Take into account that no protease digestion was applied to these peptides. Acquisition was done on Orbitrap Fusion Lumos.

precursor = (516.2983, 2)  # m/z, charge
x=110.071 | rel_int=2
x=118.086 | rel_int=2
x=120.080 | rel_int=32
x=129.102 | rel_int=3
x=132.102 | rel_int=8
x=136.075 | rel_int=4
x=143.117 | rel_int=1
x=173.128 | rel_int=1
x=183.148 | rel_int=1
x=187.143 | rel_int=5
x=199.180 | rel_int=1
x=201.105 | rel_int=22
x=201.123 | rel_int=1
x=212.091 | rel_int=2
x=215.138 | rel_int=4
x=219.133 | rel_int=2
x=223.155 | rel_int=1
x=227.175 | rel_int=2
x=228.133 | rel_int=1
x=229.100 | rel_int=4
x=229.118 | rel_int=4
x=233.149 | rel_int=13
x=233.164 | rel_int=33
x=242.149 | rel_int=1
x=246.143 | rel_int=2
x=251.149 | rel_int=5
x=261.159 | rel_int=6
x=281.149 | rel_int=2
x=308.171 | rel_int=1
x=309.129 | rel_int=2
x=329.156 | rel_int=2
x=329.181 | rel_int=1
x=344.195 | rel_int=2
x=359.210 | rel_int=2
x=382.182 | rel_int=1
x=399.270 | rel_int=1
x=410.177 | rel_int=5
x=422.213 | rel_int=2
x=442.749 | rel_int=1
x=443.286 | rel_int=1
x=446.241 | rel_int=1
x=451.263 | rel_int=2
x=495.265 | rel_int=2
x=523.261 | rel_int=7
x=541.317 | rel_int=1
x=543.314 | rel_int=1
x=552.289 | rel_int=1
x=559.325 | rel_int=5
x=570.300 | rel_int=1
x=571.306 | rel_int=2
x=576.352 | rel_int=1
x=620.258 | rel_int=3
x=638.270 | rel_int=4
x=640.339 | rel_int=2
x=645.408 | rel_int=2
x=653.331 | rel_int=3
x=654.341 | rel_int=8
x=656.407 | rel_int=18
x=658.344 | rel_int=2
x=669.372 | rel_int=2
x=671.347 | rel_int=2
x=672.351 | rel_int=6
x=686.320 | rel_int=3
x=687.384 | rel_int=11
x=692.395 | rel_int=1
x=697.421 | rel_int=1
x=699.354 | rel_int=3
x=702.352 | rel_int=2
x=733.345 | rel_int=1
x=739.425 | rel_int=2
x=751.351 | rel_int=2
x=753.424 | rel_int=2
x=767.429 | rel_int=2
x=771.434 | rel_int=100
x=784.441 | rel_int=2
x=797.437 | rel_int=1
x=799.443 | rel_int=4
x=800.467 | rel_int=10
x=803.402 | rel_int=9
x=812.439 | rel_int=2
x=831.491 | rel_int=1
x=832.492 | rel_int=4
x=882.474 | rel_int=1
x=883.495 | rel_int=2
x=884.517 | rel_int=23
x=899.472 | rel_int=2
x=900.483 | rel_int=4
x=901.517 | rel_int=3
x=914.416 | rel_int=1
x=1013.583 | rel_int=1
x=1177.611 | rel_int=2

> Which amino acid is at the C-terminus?
L/I (leucine or isoleucine).

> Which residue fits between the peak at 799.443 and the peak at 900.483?
Gap 101.040: threonine (T), residue mass 101.048.

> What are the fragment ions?
y1 +L 132.10
y2 +T 233.15
y4 +PL 443.29
y6 +GR 656.41
y7 +D 771.43
y8 +L 884.52
b2 +FL 261.16
b7 799.44
b8 +T 900.48
y2-H2O 215.14
y7-H2O 753.42
b8-H2O 882.47
a2 233.16
int LD-CO 201.12
int LD 229.12
int DGR 329.16
Imm-F 120.08

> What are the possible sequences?
FLDGRPLTL
Estimated probability: 0.99

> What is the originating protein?
Ubiquitin-like-conjugating enzyme ATG10 (ATG10, Q9H0Y0, Homo sapiens), residues 117 to 125.

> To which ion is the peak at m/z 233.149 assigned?
The signal at m/z 233.149 corresponds to y2, namely the last 2 residues (TL), charge 1+.